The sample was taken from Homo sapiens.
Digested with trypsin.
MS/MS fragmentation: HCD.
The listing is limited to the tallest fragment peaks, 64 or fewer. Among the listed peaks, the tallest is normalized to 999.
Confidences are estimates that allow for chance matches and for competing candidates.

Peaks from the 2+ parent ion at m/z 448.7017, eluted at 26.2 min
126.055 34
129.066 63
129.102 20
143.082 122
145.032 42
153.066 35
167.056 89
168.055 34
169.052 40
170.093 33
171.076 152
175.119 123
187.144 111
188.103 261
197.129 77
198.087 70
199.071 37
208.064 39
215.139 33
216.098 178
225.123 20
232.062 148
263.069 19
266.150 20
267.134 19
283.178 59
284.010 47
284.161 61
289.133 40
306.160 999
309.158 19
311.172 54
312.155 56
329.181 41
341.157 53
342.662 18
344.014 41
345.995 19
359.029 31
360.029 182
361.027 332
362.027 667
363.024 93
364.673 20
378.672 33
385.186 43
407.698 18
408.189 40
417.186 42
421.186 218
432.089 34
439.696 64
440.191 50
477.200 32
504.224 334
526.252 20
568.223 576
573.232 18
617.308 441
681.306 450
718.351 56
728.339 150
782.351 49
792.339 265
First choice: NTLM(ox)DMR - 0.99
Mass error: -0.4 ppm; Explained intensity: 59%; Bond coverage: 6 of 6; From protein: Pre-mRNA-processing factor 6 (PRPF6, O94906); Residues: 248-254
Assigned peaks: 175.12 y1; 187.14 int. TL-CO; 188.10 a2; 197.13 int. TL-H2O; 198.09 b2-H2O; 199.07 b2-NH3; 215.14 int. TL; 216.10 b2; 263.07 int. M(ox)D; 289.13 y2-NH3; 306.16 y2; 309.16 y5-CH4SO(2+); 311.17 b3-H2O; 312.16 b3-NH3; 329.18 b3; 341.16 y5(2+); 421.19 y3; 439.70 parent-H2O(2+); 440.19 parent-NH3(2+); 477.20 int. TLM(ox)D; 504.22 y4-CH4SO; 568.22 y4; 573.23 b5-H2O; 617.31 y5-CH4SO; 681.31 y5; 718.35 y6-CH4SO; 782.35 y6